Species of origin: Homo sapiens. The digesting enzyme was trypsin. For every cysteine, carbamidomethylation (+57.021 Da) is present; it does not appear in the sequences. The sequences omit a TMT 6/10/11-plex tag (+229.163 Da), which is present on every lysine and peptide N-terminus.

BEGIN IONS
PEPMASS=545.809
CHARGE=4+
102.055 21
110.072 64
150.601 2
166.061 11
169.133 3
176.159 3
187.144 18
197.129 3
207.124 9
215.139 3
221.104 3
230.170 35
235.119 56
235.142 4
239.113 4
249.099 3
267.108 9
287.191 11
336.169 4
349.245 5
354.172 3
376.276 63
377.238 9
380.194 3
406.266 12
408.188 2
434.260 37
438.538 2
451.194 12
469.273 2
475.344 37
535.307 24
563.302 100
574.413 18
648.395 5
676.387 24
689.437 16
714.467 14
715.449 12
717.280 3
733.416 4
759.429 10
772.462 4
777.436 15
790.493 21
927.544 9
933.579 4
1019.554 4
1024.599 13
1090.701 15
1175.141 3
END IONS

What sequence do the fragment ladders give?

The uncharged mass of the precursor at m/z 545.809 (4+) is 2179.207 Da.

Take water plus a proton (19.018) as the start and read the y series from the C-terminus:
y1 376.276: +357.258 = K(+229.16)
y2 475.344: +99.068 = V
y3 574.413: +99.069 = V
y4 689.437: +115.024 = D
y5 790.493: +101.056 = T
y6 927.544: +137.051 = H
y7 1024.599: +97.055 = P
Gap between the last y ion and the whole peptide (MH+): 1155.62 = a gap, left open

b series, read from the N-terminus, beginning at a proton (1.007):
b1 287.191: +286.184 = G with the terminal +229.16
b2 434.260: +147.069 = F
b3 563.302: +129.042 = E
b4 676.387: +113.085 = L/I
b5 777.436: +101.049 = T
b7 1019.554: +242.118 = maybe E + L/I, or N + Q; order not shown

Joining the ladders at b 1019.554 and y 1024.599: 137.07 = H

These singly charged ions give only part of the sequence: GFELT[242.118 Da]HPHTDVVK. Read L as L or I.

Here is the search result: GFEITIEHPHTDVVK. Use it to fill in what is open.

242.118 = IE (calculated 242.127)
Total: 2179.204 Da calculated, 2179.207 Da from the precursor.

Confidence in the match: 99%
Identified fragments: b_3 = 563.302, imm(H) = 110.072, y_1 = 376.276, int. HP = 235.119, b_2 = 434.260, y_2 = 475.344, tag ion = 230.170, a_3 = 535.307, b_4 = 676.387, y_5 = 790.493, imm(E) = 102.055, y_3 = 574.413, int. IT-CO = 187.144, y_4 = 689.437, b_5 = 777.436, y_7 = 1024.599, int. PHTD = 451.194, a_2 = 406.266, b_1 = 287.191, b_5-H2O = 759.429, int. HP-CO = 207.124, int. EH = 267.108, y_6 = 927.544, a_4 = 648.395, int. HT = 239.113, b_7 = 1019.554, int. PHT = 336.169, int. IEH = 380.194, int. HT-H2O = 221.104, int. EH-H2O = 249.099, int. IT-H2O = 197.129, int. IT = 215.139